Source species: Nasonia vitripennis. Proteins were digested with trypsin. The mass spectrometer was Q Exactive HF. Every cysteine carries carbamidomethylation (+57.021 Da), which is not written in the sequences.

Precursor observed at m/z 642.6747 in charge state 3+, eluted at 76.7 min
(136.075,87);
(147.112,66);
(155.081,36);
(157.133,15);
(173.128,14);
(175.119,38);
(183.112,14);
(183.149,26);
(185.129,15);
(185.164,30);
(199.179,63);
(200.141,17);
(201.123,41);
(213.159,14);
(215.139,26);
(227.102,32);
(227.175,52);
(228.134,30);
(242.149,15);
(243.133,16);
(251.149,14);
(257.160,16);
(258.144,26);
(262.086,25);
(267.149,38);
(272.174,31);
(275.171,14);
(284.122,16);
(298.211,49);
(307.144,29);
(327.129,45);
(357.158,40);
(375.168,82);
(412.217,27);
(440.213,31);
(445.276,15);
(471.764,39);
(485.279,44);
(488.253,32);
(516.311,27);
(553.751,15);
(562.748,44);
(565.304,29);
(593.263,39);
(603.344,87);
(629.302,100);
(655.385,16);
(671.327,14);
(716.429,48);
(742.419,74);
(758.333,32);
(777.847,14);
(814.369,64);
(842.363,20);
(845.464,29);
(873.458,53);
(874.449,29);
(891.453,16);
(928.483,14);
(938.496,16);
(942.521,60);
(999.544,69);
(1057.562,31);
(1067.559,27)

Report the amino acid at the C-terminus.
Lysine (K)

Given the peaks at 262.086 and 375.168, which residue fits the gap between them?
The spacing of 113.082 matches leucine or isoleucine (L/I), whose residue mass is 113.084.

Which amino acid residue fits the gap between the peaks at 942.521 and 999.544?
Gap of 57.023 observed, consistent with residue mass 57.021 for glycine (G).

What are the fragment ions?
147.112 = y1 | 275.171 = y2 | 445.276 = y4 | 516.311 = y5 | 603.344 = y6 | 716.429 = y7 | 845.464 = y8 | 942.521 = y9 | 471.764 = y9(2+) | 999.544 = y10 | 262.086 = b2 | 375.168 = b3 | 488.253 = b4 | 814.369 = b8 | 257.160 = y2-18 | 258.144 = y2-17 | 357.158 = b3-18 | 228.134 = GIG internal | 242.149 = AAV internal | 284.122 = GPE internal | 327.129 = PGDG internal | 440.213 = PGDGI internal

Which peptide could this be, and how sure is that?
CTLIPGDGIGPEISAAVQK, 99%

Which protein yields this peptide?
Isocitrate dehydrogenase [NAD] subunit, mitochondrial (100115212, A0A7M7Q8T7), residues 43 to 61.

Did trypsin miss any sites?
No missed cleavages.

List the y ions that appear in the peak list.
y1, y2, y4, y5, y6, y7, y8, y9 and y10.

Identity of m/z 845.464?
m/z 845.464 is labelled y8, which refers to the last 8 residues (EISAAVQK), charge 1+.